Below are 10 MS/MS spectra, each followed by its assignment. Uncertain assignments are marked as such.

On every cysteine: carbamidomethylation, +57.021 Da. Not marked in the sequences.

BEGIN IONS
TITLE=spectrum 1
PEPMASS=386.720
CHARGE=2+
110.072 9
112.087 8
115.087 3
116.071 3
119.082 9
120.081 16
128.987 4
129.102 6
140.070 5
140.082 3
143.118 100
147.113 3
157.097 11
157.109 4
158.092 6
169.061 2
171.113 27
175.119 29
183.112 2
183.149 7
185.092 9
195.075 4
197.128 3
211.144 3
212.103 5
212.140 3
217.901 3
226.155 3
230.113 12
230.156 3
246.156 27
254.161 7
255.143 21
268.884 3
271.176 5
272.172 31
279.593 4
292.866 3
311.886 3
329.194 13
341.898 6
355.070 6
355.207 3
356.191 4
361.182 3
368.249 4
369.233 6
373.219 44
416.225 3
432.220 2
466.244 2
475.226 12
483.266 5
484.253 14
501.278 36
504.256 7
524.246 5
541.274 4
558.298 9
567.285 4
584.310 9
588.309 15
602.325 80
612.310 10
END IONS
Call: GLTQTPR
Estimated confidence: probable
Annotation:
m/z 112.087: R-NH3 immonium
m/z 143.118: a2
m/z 157.109: y1-H2O
m/z 158.092: y1-NH3
m/z 171.113: b2
m/z 175.119: y1
m/z 212.103: internal TQ-H2O
m/z 230.113: internal TQ
m/z 254.161: y2-H2O
m/z 255.143: y2-NH3
m/z 272.172: y2
m/z 355.207: y3-H2O
m/z 356.191: y3-NH3
m/z 373.219: y3
m/z 483.266: y4-H2O
m/z 484.253: y4-NH3
m/z 501.278: y4
m/z 584.310: y5-H2O
m/z 602.325: y5

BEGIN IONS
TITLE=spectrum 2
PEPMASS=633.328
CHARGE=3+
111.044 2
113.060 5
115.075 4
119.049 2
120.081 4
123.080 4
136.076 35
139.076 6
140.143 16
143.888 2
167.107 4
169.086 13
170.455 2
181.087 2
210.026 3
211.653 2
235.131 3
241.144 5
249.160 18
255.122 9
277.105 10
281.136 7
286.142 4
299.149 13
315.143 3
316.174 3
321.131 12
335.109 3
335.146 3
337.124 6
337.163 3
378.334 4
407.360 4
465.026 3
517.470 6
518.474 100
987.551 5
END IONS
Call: no peptide assigned

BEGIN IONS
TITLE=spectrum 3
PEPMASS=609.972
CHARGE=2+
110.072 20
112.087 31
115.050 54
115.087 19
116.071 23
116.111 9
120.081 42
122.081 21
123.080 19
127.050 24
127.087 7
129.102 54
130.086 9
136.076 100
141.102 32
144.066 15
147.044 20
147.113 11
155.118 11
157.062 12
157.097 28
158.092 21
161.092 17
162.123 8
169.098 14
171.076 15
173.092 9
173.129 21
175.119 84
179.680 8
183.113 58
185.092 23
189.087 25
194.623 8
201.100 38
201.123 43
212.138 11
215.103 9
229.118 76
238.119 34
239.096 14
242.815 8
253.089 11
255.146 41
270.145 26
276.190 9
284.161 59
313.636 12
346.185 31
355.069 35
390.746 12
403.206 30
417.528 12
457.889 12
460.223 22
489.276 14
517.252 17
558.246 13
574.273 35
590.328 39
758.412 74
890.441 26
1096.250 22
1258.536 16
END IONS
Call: unidentified

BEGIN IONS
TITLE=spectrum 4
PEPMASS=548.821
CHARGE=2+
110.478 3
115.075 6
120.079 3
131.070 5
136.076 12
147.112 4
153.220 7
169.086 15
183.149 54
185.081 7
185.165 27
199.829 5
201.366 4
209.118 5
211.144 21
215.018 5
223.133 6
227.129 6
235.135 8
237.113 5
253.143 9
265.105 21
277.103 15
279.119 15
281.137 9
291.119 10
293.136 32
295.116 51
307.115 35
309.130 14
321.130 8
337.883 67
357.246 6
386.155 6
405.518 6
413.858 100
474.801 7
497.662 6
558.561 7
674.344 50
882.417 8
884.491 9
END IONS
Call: no reliable match

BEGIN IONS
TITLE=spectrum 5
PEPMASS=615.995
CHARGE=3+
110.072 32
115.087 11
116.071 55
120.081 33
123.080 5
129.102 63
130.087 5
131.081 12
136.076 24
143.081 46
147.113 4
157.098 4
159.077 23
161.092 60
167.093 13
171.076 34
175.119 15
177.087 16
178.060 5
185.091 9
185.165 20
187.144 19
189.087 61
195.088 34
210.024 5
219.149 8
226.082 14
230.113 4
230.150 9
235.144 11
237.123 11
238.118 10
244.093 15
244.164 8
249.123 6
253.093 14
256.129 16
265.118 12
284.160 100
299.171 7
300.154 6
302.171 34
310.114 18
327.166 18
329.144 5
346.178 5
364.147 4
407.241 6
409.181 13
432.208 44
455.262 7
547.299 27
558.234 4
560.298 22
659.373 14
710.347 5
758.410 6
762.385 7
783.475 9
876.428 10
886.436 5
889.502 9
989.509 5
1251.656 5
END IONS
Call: unassigned

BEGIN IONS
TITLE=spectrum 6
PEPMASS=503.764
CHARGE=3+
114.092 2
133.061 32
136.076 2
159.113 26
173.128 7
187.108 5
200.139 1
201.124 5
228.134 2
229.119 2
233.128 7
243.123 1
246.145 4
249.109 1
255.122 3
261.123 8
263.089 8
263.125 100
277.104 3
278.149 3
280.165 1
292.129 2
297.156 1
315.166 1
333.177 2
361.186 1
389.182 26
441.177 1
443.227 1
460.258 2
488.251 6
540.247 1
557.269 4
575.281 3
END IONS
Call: no confident match

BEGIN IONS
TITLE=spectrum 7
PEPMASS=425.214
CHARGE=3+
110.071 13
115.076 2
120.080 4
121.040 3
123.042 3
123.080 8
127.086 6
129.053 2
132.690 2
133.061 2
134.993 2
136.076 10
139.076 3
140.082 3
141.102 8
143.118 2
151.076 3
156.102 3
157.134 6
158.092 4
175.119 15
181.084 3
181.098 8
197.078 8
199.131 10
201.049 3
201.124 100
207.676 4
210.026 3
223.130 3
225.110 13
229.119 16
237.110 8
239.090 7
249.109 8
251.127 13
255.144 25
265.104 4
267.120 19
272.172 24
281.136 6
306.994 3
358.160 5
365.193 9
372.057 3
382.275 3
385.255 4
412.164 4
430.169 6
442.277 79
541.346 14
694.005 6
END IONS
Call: not identified

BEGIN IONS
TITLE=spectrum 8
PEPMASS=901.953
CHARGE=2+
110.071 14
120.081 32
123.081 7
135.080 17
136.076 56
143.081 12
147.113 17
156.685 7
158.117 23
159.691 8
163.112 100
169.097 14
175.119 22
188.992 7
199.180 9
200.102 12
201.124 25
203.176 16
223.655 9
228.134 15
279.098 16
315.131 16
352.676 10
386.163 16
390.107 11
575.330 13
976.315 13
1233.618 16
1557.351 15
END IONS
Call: AAGADIAGSEELIEEISK
Estimated confidence: probable
Annotation:
m/z 143.081: b2
m/z 147.113: y1
m/z 200.102: b3
m/z 386.163: b5
m/z 1233.618: y11

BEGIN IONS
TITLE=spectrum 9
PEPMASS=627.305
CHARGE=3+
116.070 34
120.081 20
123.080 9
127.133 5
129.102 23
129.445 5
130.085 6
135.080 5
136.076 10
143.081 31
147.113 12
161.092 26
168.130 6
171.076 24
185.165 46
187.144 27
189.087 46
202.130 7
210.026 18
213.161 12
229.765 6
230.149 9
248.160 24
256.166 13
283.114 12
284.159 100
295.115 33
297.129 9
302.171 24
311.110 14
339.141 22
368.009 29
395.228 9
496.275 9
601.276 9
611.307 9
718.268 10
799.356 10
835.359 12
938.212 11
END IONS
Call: no peptide assigned

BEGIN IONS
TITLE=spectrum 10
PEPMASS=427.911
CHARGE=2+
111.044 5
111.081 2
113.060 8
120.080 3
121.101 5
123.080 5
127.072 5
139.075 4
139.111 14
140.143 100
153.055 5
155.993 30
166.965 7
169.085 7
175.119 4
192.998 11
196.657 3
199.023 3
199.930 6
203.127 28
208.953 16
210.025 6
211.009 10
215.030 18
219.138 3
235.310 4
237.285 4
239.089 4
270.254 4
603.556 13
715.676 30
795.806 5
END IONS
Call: none found

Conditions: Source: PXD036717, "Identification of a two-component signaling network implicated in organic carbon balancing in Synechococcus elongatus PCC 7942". Sample from Synechococcus elongatus PCC 7942 = FACHB-805. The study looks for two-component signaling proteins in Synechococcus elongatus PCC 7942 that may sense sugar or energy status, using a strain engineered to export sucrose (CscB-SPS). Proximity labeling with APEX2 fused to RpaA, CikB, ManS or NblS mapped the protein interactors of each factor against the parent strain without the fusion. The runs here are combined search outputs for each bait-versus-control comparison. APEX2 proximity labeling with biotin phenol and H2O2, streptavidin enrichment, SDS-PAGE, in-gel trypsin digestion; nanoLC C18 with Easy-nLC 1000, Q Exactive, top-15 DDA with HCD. Protease for the digest: trypsin. Acquisition was done on Q Exactive. Fragment m/z values are singly charged equivalents where a charge could be assigned, and as recorded otherwise.